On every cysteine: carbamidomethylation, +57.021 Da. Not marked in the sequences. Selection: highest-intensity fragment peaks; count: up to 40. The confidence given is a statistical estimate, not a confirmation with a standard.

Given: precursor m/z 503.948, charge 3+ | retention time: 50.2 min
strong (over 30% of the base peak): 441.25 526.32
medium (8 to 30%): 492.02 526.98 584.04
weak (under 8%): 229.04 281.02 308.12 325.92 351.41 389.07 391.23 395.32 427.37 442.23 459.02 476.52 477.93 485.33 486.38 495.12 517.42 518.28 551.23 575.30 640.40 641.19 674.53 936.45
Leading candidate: ETLDPSLHLIPFK (good, 90%)
Modified residues: none; Calculated mass: 1508.8239 Da; Backbone bonds with an ion: 3 of 12; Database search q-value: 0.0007; Order not fixed by the main ion series: E1-T2, P5-K13
Fragment matches:
| m/z | ion |
|---|---|
| 427.37 | y11 3+ |
| 441.25 | b4-H2O |
| 442.23 | b4-H2O iso1 |
| 526.32 | y9 2+ |
| 551.23 | b10-H2O 2+ |
| 584.04 | y10 2+ |
| 640.40 | y11 2+ |

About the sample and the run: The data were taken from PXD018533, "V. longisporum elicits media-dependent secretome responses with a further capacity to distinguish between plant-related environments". The specimen is from Verticillium longisporum. Sample conditions: strain: Vl43; material: culture supernatant (exoproteome); medium: simulated xylem medium; time: 4 days in test medium after 4 days pre-culture. Enzyme: trypsin. Instrument: LTQ Orbitrap Velos (fragmentation by CID). Expect fragment mass errors of up to 0.5 m/z.